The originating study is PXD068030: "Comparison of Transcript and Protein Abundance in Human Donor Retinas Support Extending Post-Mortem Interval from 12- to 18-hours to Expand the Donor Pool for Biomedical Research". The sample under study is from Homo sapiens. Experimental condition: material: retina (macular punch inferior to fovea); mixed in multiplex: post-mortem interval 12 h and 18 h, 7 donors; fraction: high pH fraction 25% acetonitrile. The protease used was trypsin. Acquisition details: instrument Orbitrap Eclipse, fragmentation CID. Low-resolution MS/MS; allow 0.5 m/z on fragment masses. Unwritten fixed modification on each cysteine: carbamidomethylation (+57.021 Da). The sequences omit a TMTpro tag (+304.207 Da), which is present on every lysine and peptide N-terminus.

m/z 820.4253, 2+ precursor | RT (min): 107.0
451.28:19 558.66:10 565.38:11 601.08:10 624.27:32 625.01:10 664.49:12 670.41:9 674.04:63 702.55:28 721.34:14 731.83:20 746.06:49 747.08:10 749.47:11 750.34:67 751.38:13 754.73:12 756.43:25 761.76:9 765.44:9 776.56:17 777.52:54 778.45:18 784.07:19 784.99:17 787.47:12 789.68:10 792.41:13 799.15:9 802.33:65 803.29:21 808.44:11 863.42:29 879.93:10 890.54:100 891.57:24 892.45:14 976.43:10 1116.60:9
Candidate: DMIILPEMVGSM (0.90)
Modified residues: only the fixed ones; Formula: C65[13C]7H123N13[15N]2O21S3; Theoretical neutral mass: 1638.8356 Da; Share of listed intensity explained: 38%; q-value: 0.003; Protein: Small ribosomal subunit protein uS19 (RPS15, P62841); Position in protein: 82-93; Species: Homo sapiens; Specificity: one end was not made by the enzyme
Assignments:
* 664.49 = b3+
* 749.47 = a4+
* 750.34 = y7+
* 751.38 = y7+ isotope
* 777.52 = b4+
* 778.45 = b4+ isotope
* 863.42 = y8+
* 890.54 = b5+
* 891.57 = b5+ isotope
* 976.43 = y9+
* 1116.60 = b7+